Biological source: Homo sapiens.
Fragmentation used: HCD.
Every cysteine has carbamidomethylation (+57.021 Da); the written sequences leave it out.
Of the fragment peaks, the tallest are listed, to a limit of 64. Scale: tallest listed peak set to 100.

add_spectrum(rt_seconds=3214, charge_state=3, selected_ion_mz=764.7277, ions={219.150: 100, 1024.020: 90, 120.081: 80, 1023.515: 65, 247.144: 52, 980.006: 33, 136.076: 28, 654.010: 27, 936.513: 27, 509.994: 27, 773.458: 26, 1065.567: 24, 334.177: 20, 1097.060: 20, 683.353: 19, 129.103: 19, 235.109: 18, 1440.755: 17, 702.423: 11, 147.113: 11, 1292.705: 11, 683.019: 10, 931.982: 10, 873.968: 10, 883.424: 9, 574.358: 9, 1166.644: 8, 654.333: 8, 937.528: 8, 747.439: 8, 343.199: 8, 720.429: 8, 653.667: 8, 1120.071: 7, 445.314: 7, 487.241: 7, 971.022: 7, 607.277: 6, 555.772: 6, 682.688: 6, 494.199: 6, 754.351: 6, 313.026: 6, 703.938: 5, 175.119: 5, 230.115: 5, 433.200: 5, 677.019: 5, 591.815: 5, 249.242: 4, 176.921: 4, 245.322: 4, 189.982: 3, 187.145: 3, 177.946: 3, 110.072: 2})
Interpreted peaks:
* 147.113 = y1
* 445.314 = y4
* 574.358 = y5
* 702.423 = y6
* 773.458 = y7
* 936.513 = y8
* 1065.567 = y9
* 1292.705 = y11
* 873.968 = y15^2
* 980.006 = y17^2
* 1023.515 = y18^2
* 682.688 = y18^3
* 1097.060 = y19^2
* 247.144 = b2
* 334.177 = b3
* 129.103 = y1-H2O
* 343.199 = y6-NH3^2
* 555.772 = b10-H2O^2
* 219.150 = a2
* 235.109 = int(FS)
* 110.072 = imm. H
* 120.081 = imm. F
* 136.076 = imm. Y
* 683.019 = y18^3 13C
* 683.353 = y18^3 13C2
* 1024.020 = y18^2 13C
Peptide candidates:
1) VFSPDGHLFQVEYAQEAVKK (99%)
Mods: none; Error: +1.1 ppm; Intensity explained: 75%; Bond coverage: 12 of 19; Measured neutral mass: 2291.161 Da; Order not fixed by the main ion series: P4-D5, G6-F9, Q10-V11, A17-K19